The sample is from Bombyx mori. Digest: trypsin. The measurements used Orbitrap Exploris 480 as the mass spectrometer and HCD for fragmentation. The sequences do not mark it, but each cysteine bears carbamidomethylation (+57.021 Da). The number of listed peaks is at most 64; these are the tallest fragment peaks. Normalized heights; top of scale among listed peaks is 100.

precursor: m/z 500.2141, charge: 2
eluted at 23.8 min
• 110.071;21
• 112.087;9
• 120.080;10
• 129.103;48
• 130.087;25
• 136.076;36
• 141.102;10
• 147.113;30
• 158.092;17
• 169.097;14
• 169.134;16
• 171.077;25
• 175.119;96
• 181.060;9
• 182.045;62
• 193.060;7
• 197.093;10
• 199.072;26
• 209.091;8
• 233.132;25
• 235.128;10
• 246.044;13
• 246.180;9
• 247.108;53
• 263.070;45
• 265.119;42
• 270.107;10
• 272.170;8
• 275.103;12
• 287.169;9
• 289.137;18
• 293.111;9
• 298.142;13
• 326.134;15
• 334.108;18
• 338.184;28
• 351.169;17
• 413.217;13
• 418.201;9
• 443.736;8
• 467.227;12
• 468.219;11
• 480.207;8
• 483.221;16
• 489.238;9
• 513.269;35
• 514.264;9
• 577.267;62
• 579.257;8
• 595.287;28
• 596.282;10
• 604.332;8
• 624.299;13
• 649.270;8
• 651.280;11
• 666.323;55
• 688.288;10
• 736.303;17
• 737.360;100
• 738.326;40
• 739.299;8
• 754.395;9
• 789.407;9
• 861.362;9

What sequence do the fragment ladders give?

The precursor sits at m/z 500.2141 with charge 2+, so the neutral mass is 998.414 Da.

y series, read from the C-terminus, starting from water plus a proton (19.018):
y1 175.119: +156.101 = R
y2 338.184: +163.065 = Y
y3 467.227: +129.043 = E
y4 595.287: +128.060 = Q
y5 666.323: +71.036 = A
y6 737.360: +71.037 = A
Last y ion to whole peptide (MH+): 262.06 = a gap that could be D + M(+15.99)

From the N-terminus, the b series, with one proton (1.007) as its origin:
b2 263.070: +262.063 = a gap that could be D + M(+15.99), or M + M
b3 334.108: +71.038 = A

Reading, N- to C-terminus: [262.063]AAQEYR (unresolved stretches are given as masses).

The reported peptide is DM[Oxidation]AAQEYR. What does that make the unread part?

262.063: DM[Oxidation], 262.062 by calculation
Calculated mass 998.413 Da; observed 998.414 Da.

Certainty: very strong
Peak annotations: 737.36 y6, 175.12 y1, 666.32 y5, 263.07 b2, 136.08 immonium Y, 338.18 y2, 595.29 y4, 199.07 b2-CH4SO, 334.11 b3, 158.09 y1-NH3, 467.23 y3, 468.22 prec-CH4SO++, 270.11 b3-CH4SO, 112.09 immonium R-NH3